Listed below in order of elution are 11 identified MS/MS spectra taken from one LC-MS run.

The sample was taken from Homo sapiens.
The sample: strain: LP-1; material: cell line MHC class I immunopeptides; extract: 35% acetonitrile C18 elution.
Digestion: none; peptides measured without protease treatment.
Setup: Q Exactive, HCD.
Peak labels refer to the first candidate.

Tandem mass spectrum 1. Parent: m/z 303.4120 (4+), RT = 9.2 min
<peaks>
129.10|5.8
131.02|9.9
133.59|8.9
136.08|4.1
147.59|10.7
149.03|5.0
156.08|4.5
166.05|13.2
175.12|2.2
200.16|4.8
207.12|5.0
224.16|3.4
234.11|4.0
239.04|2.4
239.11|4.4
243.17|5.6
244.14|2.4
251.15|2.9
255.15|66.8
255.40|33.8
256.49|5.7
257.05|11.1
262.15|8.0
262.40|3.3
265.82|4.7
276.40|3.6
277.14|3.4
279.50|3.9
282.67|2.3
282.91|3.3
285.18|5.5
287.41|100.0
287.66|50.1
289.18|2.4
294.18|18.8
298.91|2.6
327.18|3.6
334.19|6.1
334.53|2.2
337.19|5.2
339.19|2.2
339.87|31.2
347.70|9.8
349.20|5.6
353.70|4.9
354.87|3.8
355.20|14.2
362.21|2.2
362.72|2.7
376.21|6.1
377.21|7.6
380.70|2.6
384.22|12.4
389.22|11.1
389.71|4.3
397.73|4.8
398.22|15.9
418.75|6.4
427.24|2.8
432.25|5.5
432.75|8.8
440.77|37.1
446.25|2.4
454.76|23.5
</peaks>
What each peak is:
166.05  y1
147.59  b2(2+)
347.70  b5(2+)
398.22  b6(2+)
265.82  b6(3+)
454.76  b7(2+)
349.20  b8(3+)
239.11  y2-64
277.14  b2-17
339.19  b5-17(2+)
389.22  b6-18(2+)
446.25  b7-17(2+)
287.41  parent-64(4+)
298.91  parent-18(4+)
287.66  parent-64(4+) 13C
Top hit: HRFPRTIHM[+15.9949], 99%
PTMs: oxidation on M9
Explained intensity: 39%
Backbone bonds with an ion: 5 of 8
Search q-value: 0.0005
From protein: Aminoacylase-1 (ACY1, Q03154)

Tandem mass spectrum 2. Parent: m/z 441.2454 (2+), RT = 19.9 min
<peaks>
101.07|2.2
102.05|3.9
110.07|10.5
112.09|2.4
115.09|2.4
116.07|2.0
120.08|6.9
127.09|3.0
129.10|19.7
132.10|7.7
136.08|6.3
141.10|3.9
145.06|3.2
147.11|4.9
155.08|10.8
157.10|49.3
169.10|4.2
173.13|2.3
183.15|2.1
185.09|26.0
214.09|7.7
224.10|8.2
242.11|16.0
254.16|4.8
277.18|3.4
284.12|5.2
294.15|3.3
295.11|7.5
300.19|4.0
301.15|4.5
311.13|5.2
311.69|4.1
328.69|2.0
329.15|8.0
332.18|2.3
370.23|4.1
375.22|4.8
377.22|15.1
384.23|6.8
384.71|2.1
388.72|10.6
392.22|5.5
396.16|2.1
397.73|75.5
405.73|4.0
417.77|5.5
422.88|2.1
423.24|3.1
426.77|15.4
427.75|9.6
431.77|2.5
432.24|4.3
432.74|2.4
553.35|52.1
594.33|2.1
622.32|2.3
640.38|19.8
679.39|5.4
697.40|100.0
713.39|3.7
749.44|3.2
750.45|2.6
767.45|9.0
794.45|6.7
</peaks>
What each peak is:
132.10  y1
300.19  y3
553.35  y5
277.18  y5(2+)
640.38  y6
697.40  y7
794.45  y8
397.73  y8(2+)
185.09  b2
242.11  b3
329.15  b4
311.69  y6-18(2+)
679.39  y7-18
388.72  y8-18(2+)
224.10  b3-18
311.13  b4-18
157.10  a2
301.15  a4
127.09  int PG-28
141.10  int PA-28
145.06  int GS
155.08  int PG
169.10  int PA
254.16  int PR
112.09  imm(R-17)
Top hit: SPGSPRPAL, 99%
PTMs: none
Explained intensity: 68%
Backbone bonds with an ion: 6 of 8
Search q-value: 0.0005
From protein: DNA replication factor Cdt1 (CDT1, Q9H211)

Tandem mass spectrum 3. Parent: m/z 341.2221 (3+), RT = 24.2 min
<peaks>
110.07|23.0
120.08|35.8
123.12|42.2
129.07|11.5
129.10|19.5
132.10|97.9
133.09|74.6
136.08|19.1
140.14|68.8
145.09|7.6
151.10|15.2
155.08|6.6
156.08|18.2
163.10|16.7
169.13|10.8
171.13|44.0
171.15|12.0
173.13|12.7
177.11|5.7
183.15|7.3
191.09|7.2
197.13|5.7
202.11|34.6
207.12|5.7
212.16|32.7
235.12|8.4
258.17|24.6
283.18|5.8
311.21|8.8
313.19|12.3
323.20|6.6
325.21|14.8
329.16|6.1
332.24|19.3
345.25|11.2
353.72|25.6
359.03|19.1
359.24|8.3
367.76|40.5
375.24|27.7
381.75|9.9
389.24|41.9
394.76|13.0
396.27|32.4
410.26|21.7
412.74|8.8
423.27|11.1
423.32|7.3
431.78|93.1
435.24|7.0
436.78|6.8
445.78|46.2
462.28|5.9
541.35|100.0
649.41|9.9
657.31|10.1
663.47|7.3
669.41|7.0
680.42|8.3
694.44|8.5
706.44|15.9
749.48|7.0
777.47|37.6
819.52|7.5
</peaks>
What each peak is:
132.10  y1
381.75  b7(2+)
819.52  b8
410.26  b8(2+)
445.78  b9(2+)
313.19  y4-18
436.78  b9-18(2+)
183.15  a2
Top hit: LPRKPVAGAL, 90%
PTMs: none
Explained intensity: 15%
Backbone bonds with an ion: 3 of 9
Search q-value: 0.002
From protein: COP9 signalosome complex subunit 8 (COPS8, Q99627)

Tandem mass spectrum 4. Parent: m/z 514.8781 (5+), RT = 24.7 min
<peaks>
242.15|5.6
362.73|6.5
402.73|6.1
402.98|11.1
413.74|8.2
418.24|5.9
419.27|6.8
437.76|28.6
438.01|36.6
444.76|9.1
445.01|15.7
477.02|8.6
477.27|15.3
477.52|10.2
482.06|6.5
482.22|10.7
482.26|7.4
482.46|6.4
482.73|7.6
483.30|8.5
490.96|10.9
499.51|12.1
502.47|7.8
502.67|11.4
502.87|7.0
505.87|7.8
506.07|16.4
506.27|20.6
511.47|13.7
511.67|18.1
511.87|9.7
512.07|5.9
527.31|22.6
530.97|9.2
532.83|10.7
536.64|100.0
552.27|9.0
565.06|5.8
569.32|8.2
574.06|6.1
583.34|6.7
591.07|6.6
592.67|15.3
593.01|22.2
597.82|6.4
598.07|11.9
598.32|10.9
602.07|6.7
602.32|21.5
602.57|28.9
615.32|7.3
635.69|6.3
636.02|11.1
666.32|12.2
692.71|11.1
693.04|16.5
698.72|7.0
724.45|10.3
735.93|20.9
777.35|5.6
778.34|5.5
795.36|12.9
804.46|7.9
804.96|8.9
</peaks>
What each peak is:
552.27  y5
666.32  y6
795.36  y7
242.15  b2
724.45  b6
362.73  b6(2+)
419.27  b7(2+)
483.30  b8(2+)
532.83  b9(2+)
735.93  b12(2+)
490.96  b12(3+)
804.46  b13(2+)
536.64  b13(3+)
592.67  b15(3+)
635.69  b16(3+)
692.71  b18(3+)
777.35  y7-18
778.34  y7-17
511.47  parent-17(5+)
506.27  int VYSR
511.67  parent-17(5+) 13C
511.87  parent-17(5+) 13C2
512.07  parent-17(5+) 13C3
593.01  b15(3+) 13C
636.02  b16(3+) 13C
693.04  b18(3+) 13C
804.96  b13(2+) 13C
Top hit: IQRTPKIQVYSRHPAENGKSNF, 99%
PTMs: none
Explained intensity: 48%
Backbone bonds with an ion: 11 of 21
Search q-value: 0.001
From protein: Beta-2-microglobulin (B2M, P61769)

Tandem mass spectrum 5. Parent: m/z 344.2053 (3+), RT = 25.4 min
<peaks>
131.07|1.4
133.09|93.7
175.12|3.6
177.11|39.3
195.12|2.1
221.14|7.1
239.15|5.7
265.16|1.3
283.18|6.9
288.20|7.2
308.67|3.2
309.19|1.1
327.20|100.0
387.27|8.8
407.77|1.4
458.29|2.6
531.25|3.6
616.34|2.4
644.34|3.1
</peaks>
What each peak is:
175.12  y1
288.20  y2
387.27  y3
407.77  y7(2+)
458.29  y8(2+)
531.25  b5
644.34  b6
616.34  a6
Top hit: DTRTGLVLR, 90%
PTMs: none
Explained intensity: 11%
Backbone bonds with an ion: 6 of 8
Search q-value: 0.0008
From protein: WD repeat-containing protein 81 (WDR81, Q562E7)

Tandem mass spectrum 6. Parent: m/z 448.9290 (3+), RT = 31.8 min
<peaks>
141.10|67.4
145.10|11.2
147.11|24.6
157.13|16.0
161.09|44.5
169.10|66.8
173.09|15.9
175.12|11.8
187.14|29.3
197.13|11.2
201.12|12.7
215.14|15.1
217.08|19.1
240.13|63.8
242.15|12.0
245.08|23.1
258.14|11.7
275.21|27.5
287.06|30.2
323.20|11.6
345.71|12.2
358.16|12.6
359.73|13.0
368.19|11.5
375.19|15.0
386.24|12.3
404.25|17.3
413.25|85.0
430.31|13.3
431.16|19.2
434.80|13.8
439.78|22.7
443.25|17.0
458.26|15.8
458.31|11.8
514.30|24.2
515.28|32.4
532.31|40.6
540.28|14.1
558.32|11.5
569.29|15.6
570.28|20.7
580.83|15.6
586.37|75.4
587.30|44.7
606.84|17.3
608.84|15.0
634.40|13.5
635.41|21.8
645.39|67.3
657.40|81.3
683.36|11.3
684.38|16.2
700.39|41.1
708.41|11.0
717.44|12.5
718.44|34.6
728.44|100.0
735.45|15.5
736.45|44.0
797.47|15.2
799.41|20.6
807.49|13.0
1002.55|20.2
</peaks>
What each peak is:
147.11  y1
275.21  y2
404.25  y3
532.31  y4
645.39  y5
323.20  y5(2+)
1002.55  y8
558.32  y9(2+)
608.84  y10(2+)
458.26  b4
587.30  b5
700.39  b6
386.24  y3-18
514.30  y4-18
515.28  y4-17
258.14  y4-17(2+)
569.29  b5-18
570.28  b5-17
683.36  b6-17
443.25  parent-17(3+)
358.16  int LDE
Top hit: KTLDEILQEKK, 99%
PTMs: none
Explained intensity: 29%
Backbone bonds with an ion: 10 of 10
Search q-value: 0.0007

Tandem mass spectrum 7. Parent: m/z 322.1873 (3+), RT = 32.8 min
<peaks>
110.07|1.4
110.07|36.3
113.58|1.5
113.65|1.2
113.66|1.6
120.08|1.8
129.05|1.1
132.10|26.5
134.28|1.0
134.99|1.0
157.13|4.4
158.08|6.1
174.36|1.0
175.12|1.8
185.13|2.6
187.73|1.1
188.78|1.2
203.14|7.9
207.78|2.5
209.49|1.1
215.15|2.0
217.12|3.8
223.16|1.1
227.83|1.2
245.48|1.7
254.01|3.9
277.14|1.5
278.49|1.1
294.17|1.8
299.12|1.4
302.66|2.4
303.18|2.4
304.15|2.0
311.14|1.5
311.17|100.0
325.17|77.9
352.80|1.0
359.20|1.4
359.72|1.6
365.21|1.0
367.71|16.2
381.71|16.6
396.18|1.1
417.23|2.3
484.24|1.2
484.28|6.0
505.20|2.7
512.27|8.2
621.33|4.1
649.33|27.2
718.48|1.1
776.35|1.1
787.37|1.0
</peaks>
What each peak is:
132.10  y1
203.14  y2
294.17  b2
365.21  b3
512.27  b4
649.33  b5
325.17  b5(2+)
381.71  b6(2+)
417.23  b7(2+)
185.13  y2-18
277.14  b2-17
484.28  a4
621.33  a5
110.07  imm(H)
120.08  imm(F)
Top hit: HRAFHLAL, 99%
PTMs: none
Explained intensity: 55%
Backbone bonds with an ion: 6 of 7
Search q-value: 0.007
From protein: Dol-P-Man:Man(5)GlcNAc(2)-PP-Dol alpha-1,3-mannosyltransferase (ALG3, Q92685)

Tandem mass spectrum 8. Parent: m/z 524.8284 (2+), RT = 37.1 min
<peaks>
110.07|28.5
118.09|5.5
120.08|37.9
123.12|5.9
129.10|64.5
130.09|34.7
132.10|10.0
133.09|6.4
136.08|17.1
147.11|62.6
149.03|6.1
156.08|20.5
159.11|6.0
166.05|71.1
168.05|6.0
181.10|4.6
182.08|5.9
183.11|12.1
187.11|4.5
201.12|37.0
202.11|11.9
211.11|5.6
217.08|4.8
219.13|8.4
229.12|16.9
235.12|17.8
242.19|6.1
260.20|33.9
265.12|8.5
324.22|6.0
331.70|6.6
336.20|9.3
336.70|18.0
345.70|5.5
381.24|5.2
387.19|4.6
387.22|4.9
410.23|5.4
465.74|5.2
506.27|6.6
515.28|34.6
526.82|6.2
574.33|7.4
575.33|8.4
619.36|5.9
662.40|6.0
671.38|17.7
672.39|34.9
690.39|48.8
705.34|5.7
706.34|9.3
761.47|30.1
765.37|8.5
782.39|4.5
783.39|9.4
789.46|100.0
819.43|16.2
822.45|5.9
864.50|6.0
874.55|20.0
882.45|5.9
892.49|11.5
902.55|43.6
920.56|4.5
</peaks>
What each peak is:
147.11  y1
260.20  y2
187.11  b2
506.27  b4
619.36  b5
690.39  b6
345.70  b6(2+)
789.46  b7
902.55  b8
129.10  y1-18
130.09  y1-17
242.19  y2-18
672.39  b6-18
336.70  b6-18(2+)
159.11  a2
662.40  a6
761.47  a7
874.55  a8
136.08  imm(Y)
Top hit: SVRYIAVLK, 99%
PTMs: none
Explained intensity: 50%
Backbone bonds with an ion: 6 of 8
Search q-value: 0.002
From protein: ER membrane protein complex subunit 1 (EMC1, Q8N766)

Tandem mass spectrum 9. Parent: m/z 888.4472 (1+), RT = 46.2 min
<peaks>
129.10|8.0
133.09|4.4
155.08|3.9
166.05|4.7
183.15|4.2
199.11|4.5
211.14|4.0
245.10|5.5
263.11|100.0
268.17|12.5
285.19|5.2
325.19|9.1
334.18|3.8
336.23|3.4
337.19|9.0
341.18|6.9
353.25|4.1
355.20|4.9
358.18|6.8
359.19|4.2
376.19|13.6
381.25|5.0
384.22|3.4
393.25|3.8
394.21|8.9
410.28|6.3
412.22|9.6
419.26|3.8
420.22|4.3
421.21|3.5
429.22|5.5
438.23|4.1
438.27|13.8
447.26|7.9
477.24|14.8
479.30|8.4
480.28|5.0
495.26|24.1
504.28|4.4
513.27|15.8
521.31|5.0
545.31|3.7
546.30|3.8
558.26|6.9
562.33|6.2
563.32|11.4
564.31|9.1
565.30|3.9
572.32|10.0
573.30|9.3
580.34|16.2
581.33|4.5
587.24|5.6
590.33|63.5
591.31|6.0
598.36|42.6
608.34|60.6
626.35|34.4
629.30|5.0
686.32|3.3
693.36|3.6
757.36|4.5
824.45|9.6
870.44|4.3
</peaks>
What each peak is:
166.05  y1
263.11  y2
376.19  y3
155.08  b2
268.17  b3
325.19  b4
412.22  b5
513.27  b6
626.35  b7
199.11  y2-64
245.10  y2-18
358.18  y3-18
394.21  b5-18
495.26  b6-18
608.34  b7-18
384.22  a5
598.36  a7
824.45  parent-64
870.44  parent-18
183.15  int PL-28
211.14  int PL
355.20  int PLGS
359.19  int LGST
Top hit: GPLGSTIPM[+15.9949], 99%
PTMs: oxidation on M9
Explained intensity: 55%
Backbone bonds with an ion: 7 of 8
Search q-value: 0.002
From protein: DAZ-associated protein 2 (DAZAP2, Q15038)

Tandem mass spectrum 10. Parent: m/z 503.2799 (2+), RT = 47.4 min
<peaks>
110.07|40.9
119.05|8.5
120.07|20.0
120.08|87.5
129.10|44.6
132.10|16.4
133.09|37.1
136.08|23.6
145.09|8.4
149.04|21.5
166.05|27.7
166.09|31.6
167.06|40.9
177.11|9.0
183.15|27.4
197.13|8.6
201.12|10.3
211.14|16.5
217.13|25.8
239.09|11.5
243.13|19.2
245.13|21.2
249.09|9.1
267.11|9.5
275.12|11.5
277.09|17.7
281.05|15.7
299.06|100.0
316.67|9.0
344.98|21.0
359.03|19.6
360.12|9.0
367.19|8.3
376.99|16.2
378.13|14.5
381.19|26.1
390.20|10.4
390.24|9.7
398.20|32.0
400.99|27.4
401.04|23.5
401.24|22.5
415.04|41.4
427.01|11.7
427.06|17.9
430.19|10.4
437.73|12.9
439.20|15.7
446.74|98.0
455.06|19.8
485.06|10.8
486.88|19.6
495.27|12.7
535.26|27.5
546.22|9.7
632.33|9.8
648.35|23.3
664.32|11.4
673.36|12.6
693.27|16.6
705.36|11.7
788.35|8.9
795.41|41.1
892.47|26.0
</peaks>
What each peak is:
132.10  y1
398.20  y3
535.26  y4
648.35  y5
795.41  y6
892.47  y7
446.74  y7(2+)
211.14  b2
437.73  b7(2+)
243.13  y2-18
183.15  a2
495.27  int PFIH
632.33  int PFIHH
110.07  imm(H)
120.08  imm(F)
Top hit: LPFIHHEL, 99%
PTMs: none
Explained intensity: 34%
Backbone bonds with an ion: 6 of 7
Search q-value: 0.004
From protein: Oxidative stress-induced growth inhibitor 1 (OSGIN1, Q9UJX0)

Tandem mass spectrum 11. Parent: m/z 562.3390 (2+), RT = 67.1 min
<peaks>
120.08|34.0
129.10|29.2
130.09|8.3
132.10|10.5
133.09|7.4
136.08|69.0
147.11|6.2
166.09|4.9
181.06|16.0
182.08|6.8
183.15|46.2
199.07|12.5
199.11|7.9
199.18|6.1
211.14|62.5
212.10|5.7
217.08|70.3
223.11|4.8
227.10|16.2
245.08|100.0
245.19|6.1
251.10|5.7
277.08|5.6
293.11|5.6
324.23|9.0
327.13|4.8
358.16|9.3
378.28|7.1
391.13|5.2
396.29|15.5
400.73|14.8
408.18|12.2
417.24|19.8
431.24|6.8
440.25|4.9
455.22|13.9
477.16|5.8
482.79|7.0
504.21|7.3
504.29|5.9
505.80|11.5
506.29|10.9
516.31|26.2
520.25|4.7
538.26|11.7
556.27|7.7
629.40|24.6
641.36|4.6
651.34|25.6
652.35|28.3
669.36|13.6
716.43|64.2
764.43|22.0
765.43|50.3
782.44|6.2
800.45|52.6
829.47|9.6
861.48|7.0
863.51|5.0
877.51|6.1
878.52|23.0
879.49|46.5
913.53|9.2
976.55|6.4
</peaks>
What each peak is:
132.10  y1
245.19  y2
800.45  y7
400.73  y7(2+)
913.53  y8
505.80  y9(2+)
211.14  b2
324.23  b3
879.49  b8
440.25  b8(2+)
782.44  y7-18
861.48  b8-18
431.24  b8-18(2+)
183.15  a2
327.13  int PND
455.22  int PNDK
556.27  int PNDKT
669.36  int PNDKTL
Top hit: LPLPNDKTLL, 99%
PTMs: none
Explained intensity: 28%
Backbone bonds with an ion: 5 of 9
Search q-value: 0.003
From protein: U3 small nucleolar RNA-associated protein 4 homolog (UTP4, Q969X6)
Looks chimeric with: DEILIRDTF, 2+, precursor 561.30. Ions: y1 166.09, b2 245.08, b3 358.16, y4 538.26, y5 651.34, y6 764.43, y7 877.51